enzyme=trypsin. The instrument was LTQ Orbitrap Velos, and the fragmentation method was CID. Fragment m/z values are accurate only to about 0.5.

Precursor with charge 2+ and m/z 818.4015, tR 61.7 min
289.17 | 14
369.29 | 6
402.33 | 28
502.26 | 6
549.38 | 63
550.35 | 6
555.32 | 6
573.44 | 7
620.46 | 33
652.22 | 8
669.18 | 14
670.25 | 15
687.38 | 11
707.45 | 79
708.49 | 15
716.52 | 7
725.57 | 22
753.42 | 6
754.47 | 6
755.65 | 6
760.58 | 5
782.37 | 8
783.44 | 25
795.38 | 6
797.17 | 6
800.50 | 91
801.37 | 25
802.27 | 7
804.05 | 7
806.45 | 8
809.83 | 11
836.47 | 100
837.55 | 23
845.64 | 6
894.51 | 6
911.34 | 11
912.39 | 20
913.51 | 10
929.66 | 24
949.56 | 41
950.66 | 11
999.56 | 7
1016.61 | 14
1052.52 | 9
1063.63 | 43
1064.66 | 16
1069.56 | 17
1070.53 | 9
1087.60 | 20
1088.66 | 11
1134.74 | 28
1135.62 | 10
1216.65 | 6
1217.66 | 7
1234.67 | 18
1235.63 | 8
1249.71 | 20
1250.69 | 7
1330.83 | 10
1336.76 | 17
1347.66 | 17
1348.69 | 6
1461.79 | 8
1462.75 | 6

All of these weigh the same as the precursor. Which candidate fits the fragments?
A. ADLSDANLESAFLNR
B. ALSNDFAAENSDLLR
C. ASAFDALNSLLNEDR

A

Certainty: confident, 99%
Matched peaks: 289.17 = y2, 402.33 = y3, 549.38 = y4, 620.46 = y5, 707.45 = y6, 836.47 = y7, 949.56 = y8, 1063.63 = y9, 1134.74 = y10, 1249.71 = y11, 1336.76 = y12, 669.18 = y12(2+), 725.57 = y13(2+), 502.26 = b5, 573.44 = b6, 687.38 = b7, 800.50 = b8, 1016.61 = b10, 1087.60 = b11, 1234.67 = b12, 1347.66 = b13, 1461.79 = b14, 716.52 = y13-H2O(2+), 369.29 = b4-H2O, 555.32 = b6-H2O, 782.37 = b8-H2O, 783.44 = b8-NH3, 912.39 = b9-NH3, 999.56 = b10-NH3, 1069.56 = b11-H2O, 1216.65 = b12-H2O, 1217.66 = b12-NH3, 550.35 = y4 iso1, 708.49 = y6 iso1, 801.37 = b8 iso1, 837.55 = y7 iso1, 913.51 = b9-NH3 iso1, 950.66 = y8 iso1, 1064.66 = y9 iso1, 1088.66 = b11 iso1, 1135.62 = y10 iso1, 1235.63 = b12 iso1, 1250.69 = y11 iso1, 1348.69 = b13 iso1, 1462.75 = b14 iso1